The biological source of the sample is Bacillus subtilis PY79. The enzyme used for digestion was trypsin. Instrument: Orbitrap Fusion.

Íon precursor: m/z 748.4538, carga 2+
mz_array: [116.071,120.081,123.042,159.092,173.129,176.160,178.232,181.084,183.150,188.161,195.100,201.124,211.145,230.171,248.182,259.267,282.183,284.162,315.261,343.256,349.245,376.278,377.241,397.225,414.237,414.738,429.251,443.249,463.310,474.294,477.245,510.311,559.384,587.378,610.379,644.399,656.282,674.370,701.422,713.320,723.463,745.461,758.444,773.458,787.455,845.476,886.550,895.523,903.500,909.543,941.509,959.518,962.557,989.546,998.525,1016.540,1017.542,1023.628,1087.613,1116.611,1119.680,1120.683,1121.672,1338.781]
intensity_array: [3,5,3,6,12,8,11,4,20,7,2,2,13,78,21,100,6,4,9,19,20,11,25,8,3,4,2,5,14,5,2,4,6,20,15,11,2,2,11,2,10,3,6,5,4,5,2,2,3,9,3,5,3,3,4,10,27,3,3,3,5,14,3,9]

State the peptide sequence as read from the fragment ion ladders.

For precursor m/z 748.4538 and charge 2+: neutral mass 1494.893 Da.

y series from the C-terminal end, starting value H2O + H+ (19.018):
y1 376.278: +357.260 = K(+229.16)
y2 463.310: +87.032 = S
y3 610.379: +147.069 = F
y4 723.463: +113.084 = L/I
y5 909.543: +186.080 = W
y7 1119.680: +210.137 = a gap that may be L/I + P (this step gives no order)
Last y ion to whole peptide (MH+): 376.22 = F with the terminal +229.16

b series, N-terminal end first, starting from the mass of a proton (1.007):
b1 377.241: +376.234 = F with the terminal +229.16
b2 474.294: +97.053 = P
b3 587.378: +113.084 = L/I
b4 773.458: +186.080 = W
b5 886.550: +113.092 = L/I
MH+ - H2O - last b ion: 591.34 = residues left unassigned

We match the spectrum to [TMT6plex]-FPIWLFSK[TMT6plex], calculated mass 1494.900 Da. Note that the steps do not separate L from I.

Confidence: 99%
Peak labels: y1 at 376.278, y2 at 463.310, y3 at 610.379, y4 at 723.463, y5 at 909.543, y7 at 1119.680, b1 at 377.241, b2 at 474.294, b3 at 587.378, b4 at 773.458, b5 at 886.550, a1 at 349.245, a3 at 559.384, a4 at 745.461, PIW internal at 397.225, PIWL internal at 510.311, imm. F at 120.081, imm. W at 159.092, cleaved tag at 230.171